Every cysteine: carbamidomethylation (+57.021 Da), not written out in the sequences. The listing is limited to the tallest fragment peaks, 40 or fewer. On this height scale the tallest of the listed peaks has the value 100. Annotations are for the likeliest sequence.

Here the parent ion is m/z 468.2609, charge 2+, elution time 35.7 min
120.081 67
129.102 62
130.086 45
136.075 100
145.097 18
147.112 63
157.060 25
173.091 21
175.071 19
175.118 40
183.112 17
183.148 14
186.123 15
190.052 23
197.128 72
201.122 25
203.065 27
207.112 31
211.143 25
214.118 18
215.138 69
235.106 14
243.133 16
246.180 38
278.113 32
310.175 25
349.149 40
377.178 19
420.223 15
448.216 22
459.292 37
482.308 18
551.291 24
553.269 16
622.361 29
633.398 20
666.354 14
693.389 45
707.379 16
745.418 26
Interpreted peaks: 129.10: y1-18, 130.09: y1-17, 136.08: immonium Y, 147.11: y1, 215.14: a2, 243.13: b2, 246.18: y2, 349.15: internal AYN, 377.18: internal YNV, 448.22: internal AYNV, 459.29: y4, 693.39: y6
Candidate peptides:
1) ELAYNVVK [99%]
Monoisotopic mass: 934.5124 Da
Matched intensity: 44%
Cleavages seen: 4 of 7
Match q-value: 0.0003
Protein match: Preferentially expressed antigen in melanoma-like protein 1 (Pramel1, Q99MW3)
Protein positions: 394-401
Protein's organism: Mus musculus
Precursor neutral mass: 934.507 Da
Stretches of unproven order: E1-L2, A3-Y4, N5-V6

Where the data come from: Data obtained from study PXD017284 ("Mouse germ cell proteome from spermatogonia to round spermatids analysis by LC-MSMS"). The analysed material came from Mus musculus. Conditions of this sample: material: male germ cells; fraction: fraction 1. Protein cleavage by trypsin. Setup: Q Exactive HF, HCD.